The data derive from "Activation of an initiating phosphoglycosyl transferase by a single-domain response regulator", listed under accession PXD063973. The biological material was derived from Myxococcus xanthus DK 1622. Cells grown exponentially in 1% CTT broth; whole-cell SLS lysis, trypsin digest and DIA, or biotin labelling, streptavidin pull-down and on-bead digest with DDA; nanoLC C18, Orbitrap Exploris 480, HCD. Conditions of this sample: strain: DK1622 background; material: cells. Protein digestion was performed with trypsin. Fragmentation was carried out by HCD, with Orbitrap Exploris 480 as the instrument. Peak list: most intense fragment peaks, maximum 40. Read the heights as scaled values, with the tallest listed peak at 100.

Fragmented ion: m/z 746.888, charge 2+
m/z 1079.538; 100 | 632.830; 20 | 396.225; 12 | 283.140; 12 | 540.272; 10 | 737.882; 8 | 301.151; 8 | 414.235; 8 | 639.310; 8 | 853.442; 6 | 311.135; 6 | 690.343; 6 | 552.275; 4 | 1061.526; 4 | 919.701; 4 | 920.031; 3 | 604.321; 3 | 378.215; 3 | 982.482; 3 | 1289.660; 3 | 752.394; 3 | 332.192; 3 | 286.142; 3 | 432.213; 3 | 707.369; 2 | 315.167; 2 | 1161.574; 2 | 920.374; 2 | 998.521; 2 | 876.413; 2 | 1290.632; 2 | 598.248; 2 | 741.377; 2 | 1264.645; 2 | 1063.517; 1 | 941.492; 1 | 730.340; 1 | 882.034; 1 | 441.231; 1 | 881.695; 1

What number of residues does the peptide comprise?
14 residues.

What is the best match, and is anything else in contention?
LDGKPETLSGYQGK
Probability correct: 99%
Other possibilities: -

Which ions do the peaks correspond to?
1079.538 = y10, 632.830 = y12 2+, 396.225 = b4-H2O, 540.272 = y10 2+, 737.882 = prec-H2O 2+, 301.151 = internal-DGK, 414.235 = b4, 639.310 = y6, 853.442 = y8, 690.343 = y13 2+, 552.275 = y5, 1061.526 = y10-H2O, 604.321 = y11 2+, 982.482 = y9, 752.394 = y7, 332.192 = y3, 286.142 = b3, 315.167 = y3-NH3, 1161.574 = b11, 998.521 = b10, 741.377 = b7, 1264.645 = y12, 941.492 = b9, 441.231 = internal-PETL

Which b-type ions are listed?
b3, b4, b7, b9, b10 and b11.

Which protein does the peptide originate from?
Glutathione peroxidase (MXAN_2389, Q1D9R4), residues 50 to 63.

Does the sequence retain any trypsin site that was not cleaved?
None.